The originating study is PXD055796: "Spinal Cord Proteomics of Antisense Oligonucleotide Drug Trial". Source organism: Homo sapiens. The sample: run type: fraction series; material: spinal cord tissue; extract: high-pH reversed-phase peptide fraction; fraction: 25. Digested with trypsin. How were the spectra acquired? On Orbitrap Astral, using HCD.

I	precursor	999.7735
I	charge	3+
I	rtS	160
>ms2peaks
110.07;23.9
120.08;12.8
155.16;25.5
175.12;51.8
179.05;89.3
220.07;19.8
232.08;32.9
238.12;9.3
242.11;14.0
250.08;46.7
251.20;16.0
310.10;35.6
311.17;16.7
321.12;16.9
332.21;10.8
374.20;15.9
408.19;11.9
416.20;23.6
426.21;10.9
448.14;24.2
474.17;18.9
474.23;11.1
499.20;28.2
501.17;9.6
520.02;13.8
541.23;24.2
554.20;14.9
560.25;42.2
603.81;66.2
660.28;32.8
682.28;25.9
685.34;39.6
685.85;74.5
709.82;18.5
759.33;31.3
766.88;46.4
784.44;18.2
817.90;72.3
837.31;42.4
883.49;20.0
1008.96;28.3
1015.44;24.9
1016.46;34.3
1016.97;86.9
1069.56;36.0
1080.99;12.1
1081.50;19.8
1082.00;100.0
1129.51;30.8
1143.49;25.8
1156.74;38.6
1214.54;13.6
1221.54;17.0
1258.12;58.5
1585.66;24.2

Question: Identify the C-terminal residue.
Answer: It is cysteine (C).

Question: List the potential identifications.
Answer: {"(+304.21)-AAEAHVDAHYYEQNEQPTGTC(+57.02)AAC(+57.02)": "firm"}

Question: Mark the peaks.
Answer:
imm H: 110.07
y(1): 179.05
y(2): 250.08
y(3): 321.12
b(9) 2+: 603.81
b(10) 2+: 685.34
b(11) 2+: 766.88
y(8): 837.31
b(6): 883.49
b(15) 2+: 1016.97
b(8): 1069.56
b(16) 2+: 1080.99
b(16) 2+ iso1: 1081.50
b(17) 2+: 1129.51

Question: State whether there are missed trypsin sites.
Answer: None present.

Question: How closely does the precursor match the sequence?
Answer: A theoretical m/z of 999.7736 puts the error at -0.1 ppm.

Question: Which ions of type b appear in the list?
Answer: b6, b8, b9, b10, b11, b15, b16 and b17.

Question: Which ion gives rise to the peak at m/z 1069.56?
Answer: Peak at m/z 1069.56, assigned b(8): the first 8 residues (AAEAHVDA), charge 1+.